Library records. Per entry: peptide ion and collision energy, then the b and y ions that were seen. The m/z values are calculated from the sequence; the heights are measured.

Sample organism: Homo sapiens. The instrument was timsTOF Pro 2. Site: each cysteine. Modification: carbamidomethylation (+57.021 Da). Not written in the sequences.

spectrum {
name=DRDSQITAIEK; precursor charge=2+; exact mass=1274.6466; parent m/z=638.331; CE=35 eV
276.16 100% y2
389.24 69% y3
460.28 62% y4
561.32 28% y5
602.25 81% b5
674.41 35% y6
715.34 95% b6
816.38 30% b7
887.42 43% b8
889.50 37% y8
1000.51 34% b9
1004.53 6% y9
1129.55 46% b10
}

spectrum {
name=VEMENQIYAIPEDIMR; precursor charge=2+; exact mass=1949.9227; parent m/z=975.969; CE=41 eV
489.20 26% b4
603.24 19% b5
663.31 15% y5
731.30 7% b6
760.37 100% y6
844.39 41% b7
873.45 26% y7
944.49 14% y8
1007.45 13% b8
1078.49 19% b9
1107.55 22% y9
1191.57 3% b10
1220.63 11% y10
1348.69 3% y11
}

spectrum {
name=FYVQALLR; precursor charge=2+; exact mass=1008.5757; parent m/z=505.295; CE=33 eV
401.29 100% y3
472.32 52% y4
600.38 40% y5
699.45 67% y6
862.51 66% y7
}

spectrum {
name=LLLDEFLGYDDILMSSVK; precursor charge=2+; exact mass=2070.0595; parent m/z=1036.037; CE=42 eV
420.25 31% y4
455.29 100% b4
551.29 67% y5
584.33 51% b5
664.37 69% y6
731.40 74% b6
844.48 47% b7
892.48 76% y8
901.50 41% b8
1007.51 53% y9
1064.57 60% b9
1170.57 85% y10
1227.59 65% y11
1340.68 53% y12
1487.74 27% y13
1616.79 58% y14
}

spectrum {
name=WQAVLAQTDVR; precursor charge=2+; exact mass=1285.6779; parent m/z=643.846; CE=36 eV
274.19 64% y2
315.15 70% b2
386.18 74% b3
485.25 89% b4
598.33 52% b5
618.32 100% y5
669.37 23% b6
689.36 94% y6
802.44 38% y7
901.51 40% y8
972.55 31% y9
1100.61 53% y10
}

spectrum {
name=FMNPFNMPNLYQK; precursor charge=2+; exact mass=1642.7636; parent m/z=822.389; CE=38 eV
275.17 21% y2
279.12 19% b2
393.16 46% b3
438.23 35% y3
490.21 14% b4
551.32 10% y4
637.28 16% b5
665.36 10% y5
751.32 26% b6
762.41 100% y6
882.36 13% b7
893.45 29% y7
1007.50 33% y8
1093.46 9% b9
1154.57 12% y9
1206.54 5% b10
1251.62 52% y10
1365.66 15% y11
1496.70 17% y12
}

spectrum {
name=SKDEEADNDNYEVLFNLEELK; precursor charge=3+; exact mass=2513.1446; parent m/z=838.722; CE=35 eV
260.20 44% y2
518.28 69% y4
559.72 60% b10^2
641.25 54% b11^2
705.77 56% b12^2
745.41 30% y6
755.30 100% b13^2
811.84 17% b14^2
870.43 65% y14^2
892.48 44% y7
927.94 30% y15^2
1005.56 87% y8
1104.63 48% y9
1118.42 19% b10
}

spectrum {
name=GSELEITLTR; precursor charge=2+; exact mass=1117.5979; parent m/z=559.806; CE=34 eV
274.10 25% b3
389.25 34% y3
490.30 50% y4
516.23 27% b5
603.38 53% y5
732.43 100% y6
845.51 56% y7
974.55 16% y8
}

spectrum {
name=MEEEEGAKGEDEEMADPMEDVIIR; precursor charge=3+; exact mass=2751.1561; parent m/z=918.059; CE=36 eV
401.29 36% y3
486.76 47% y8^2
519.18 69% b4
544.28 36% y9^2
615.38 60% y5
648.22 22% b5
732.28 76% b13^2
744.43 32% y6
797.80 54% b14^2
875.47 50% y7
890.83 32% b16^2
972.52 100% y8
1087.55 60% y9
1117.50 47% y20^2
1158.58 38% y10
1176.45 41% b21^2
1205.46 8% b11
}

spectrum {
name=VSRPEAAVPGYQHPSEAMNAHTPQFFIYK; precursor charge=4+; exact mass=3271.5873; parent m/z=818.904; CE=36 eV
310.18 100% y2
356.19 20% b7^2
471.76 91% y7^2
522.28 23% y8^2
590.81 74% y9^2
640.34 45% b6
683.35 79% y11^2
696.85 77% b13^2
711.38 51% b7
810.45 65% b8
942.51 39% y7
954.46 53% b18^2
1009.48 77% y17^2
1011.48 96% b19^2
1043.56 41% y8
1047.00 67% b20^2
1127.58 11% b11
1155.04 28% y19^2
1232.08 51% y21^2
1255.64 51% b12
}

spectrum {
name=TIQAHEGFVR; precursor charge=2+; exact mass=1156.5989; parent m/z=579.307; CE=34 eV
478.28 35% y4
607.32 100% y5
744.38 32% y6
815.42 61% y7
943.47 59% y8
}

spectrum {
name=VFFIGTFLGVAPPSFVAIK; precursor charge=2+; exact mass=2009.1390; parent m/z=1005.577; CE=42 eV
247.14 66% b2
331.23 83% y3
394.21 61% b3
507.30 65% b4
761.46 18% y7
812.43 55% b7
858.51 37% y8
925.52 17% b8
929.55 59% y9
982.54 20% b9
1028.61 50% y10
1081.61 49% b10
1085.64 100% y11
1152.65 46% b11
1198.72 33% y12
1345.79 36% y13
1503.86 43% y15
}